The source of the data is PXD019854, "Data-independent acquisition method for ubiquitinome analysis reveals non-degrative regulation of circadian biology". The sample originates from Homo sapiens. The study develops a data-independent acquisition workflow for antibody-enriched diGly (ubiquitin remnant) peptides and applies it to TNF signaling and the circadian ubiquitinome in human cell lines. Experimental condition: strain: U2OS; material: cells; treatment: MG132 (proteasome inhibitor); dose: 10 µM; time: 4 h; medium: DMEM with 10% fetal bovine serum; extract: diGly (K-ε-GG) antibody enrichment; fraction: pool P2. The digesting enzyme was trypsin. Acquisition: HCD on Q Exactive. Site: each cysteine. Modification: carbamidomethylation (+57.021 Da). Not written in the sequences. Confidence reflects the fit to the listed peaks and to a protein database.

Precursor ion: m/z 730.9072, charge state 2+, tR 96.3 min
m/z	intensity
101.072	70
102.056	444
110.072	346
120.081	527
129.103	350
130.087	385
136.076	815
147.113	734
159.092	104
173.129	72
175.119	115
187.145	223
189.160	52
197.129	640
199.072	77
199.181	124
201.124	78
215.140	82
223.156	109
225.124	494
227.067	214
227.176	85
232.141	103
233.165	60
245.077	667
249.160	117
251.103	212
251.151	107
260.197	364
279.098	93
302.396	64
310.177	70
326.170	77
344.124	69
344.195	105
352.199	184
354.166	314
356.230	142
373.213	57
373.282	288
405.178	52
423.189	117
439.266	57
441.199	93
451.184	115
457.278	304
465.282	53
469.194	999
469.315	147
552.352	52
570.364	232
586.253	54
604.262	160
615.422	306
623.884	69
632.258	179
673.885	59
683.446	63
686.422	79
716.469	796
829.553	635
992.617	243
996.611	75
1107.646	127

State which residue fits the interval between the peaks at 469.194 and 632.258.
The difference is 163.064, which corresponds to tyrosine (Y), residue mass 163.063.

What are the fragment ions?
- 147.113: y1
- 260.197: y2
- 373.282: y3
- 615.422: y4
- 716.469: y5
- 829.553: y6
- 992.617: y7
- 1107.646: y8
- 225.124: b2
- 354.166: b3
- 469.194: b4
- 632.258: b5
- 129.103: y1-H2O
- 130.087: y1-NH3
- 451.184: b4-H2O
- 197.129: a2
- 326.170: a3
- 441.199: a4
- 604.262: a5
- 187.145: LT-CO internal
- 199.181: IL-CO internal
- 215.140: LT internal
- 227.067: ED-H2O internal
- 227.176: IL internal
- 245.077: ED internal
- 251.103: DY-CO internal
- 279.098: DY internal
- 344.195: TK(gg) internal
- 356.230: K(gg)I internal
- 439.266: LTK(gg)-H2O internal
- 457.278: LTK(gg) internal
- 469.315: K(gg)IL internal
- 570.364: LTK(gg)I internal
- 101.072: imm Q
- 102.056: imm E
- 136.076: imm Y

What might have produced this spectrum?
(pyro)-QLEDYLTK(gg)ILK
Conf.: 0.99

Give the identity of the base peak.
m/z 469.194 is due to b4, that is, the first 4 residues (QLED), charge 1+.

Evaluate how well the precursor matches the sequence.
Taking 730.9034 as the calculated m/z, the error equals +5.2 ppm.